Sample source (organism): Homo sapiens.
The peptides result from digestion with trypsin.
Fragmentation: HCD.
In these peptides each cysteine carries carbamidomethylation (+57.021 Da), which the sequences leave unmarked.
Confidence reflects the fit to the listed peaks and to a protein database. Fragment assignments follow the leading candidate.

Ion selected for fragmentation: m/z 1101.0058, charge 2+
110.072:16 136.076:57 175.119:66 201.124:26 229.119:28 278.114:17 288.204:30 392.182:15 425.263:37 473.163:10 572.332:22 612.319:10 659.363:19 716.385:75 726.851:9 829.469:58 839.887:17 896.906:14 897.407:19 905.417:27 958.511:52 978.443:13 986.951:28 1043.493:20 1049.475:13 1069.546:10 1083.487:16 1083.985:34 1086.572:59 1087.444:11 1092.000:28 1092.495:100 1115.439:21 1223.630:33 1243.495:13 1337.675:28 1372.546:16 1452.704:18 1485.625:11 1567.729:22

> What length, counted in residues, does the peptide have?
18 amino acid residues.

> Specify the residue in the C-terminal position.
Arginine, i.e. R.

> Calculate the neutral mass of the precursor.
The calculation (m/z − 1.00728) × 2 returns 2199.997 Da.

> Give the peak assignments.
1092.495 (prec-NH3++) | 716.385 (y6) | 175.119 (y1) | 1086.572 (y9) | 829.469 (y7) | 136.076 (imm(Y)) | 958.511 (y8) | 425.263 (y3) | 1223.630 (y10) | 288.204 (y2) | 986.951 (y16++) | 229.119 (b2) | 1092.000 (prec-H2O++) | 1337.675 (y11) | 905.417 (y15++) | 201.124 (a2) | 1567.729 (y13) | 572.332 (y4) | 1115.439 (b9) | 1043.493 (y17++) | 897.407 (y15-NH3++ M+1) | 659.363 (y5) | 1452.704 (y12) | 839.887 (y14-NH3++) | 278.114 (int. YN) | 110.072 (imm(H)) | 1372.546 (b11) | 392.182 (b3) | 896.906 (y15-NH3++) | 1243.495 (b10) | 978.443 (y16-NH3++) | 1485.625 (b12) | 1087.444 (a9) | 1069.546 (y9-NH3) | 612.319 (y10++) | 473.163 (int. NQDD) | 726.851 (y12++)

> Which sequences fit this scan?
DLYNQDDNHQELGSFHIR (confidence 0.99)

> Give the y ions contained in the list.
y1, y2, y3, y4, y5, y6, y7, y8, y9, y10, y11, y12, y13, y15, y16 and y17.